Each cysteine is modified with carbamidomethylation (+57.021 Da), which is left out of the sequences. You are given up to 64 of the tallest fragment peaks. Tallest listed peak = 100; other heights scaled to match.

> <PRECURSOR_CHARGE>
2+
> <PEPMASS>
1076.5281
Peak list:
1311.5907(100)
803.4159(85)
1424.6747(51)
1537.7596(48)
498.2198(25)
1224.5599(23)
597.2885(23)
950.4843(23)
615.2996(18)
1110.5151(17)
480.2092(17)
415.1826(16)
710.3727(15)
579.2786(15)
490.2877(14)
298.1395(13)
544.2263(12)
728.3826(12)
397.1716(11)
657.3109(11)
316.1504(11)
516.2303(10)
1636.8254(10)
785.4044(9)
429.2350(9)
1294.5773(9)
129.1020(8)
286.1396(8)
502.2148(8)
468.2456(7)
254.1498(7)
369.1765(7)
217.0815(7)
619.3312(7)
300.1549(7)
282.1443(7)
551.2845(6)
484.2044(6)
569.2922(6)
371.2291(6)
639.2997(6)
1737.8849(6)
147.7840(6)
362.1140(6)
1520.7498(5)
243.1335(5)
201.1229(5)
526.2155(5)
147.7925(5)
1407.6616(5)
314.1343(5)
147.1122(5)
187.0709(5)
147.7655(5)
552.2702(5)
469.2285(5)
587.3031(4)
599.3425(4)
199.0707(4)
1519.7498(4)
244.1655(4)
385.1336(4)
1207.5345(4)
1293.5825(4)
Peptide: EGIDTVLISNCFPSETELK 99%
Modifications: only the fixed ones | Elemental formula: C93H150N22O34S | Precursor error: +0.5 ppm | Residues the ladder does not order: E1-G2, P13-S14, T16-L18
Interpreted peaks: 129.10 y1-H2O; 147.11 y1; 187.07 b2; 199.07 int. DT-H2O; 201.12 int. TV; 217.08 int. DT; 243.13 int. EL; 282.14 b3-H2O; 286.14 int. GID; 298.14 int. DTV-H2O; 300.15 b3; 314.13 int. PSE; 316.15 int. DTV; 362.11 int. SNC; 371.23 y3-H2O; 397.17 b4-H2O; 415.18 b4; 429.24 int. IDTV; 490.29 y4; 498.22 b5-H2O; 516.23 b5; 544.23 int. PSETE; 587.30 a6; 597.29 b6-H2O; 615.30 b6; 619.33 y5; 657.31 int. PSETEL; 710.37 b7-H2O; 728.38 b7; 785.40 y7-H2O; 803.42 y7; 950.48 y8; 1110.52 y9; 1207.53 y10-NH3; 1224.56 y10; 1293.58 y11-H2O; 1311.59 y11; 1424.67 y12; 1519.75 y13-H2O; 1520.75 y13-H2O M+1; 1537.76 y13; 1636.83 y14; 1737.88 y15

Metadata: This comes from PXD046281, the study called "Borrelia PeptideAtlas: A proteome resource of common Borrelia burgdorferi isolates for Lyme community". Species of origin: Borreliella burgdorferi. Conditions of this sample: run type: fraction series; strain: B31-5A4; extract: total proteome, high pH reversed-phase fractionation; fraction: fraction 13.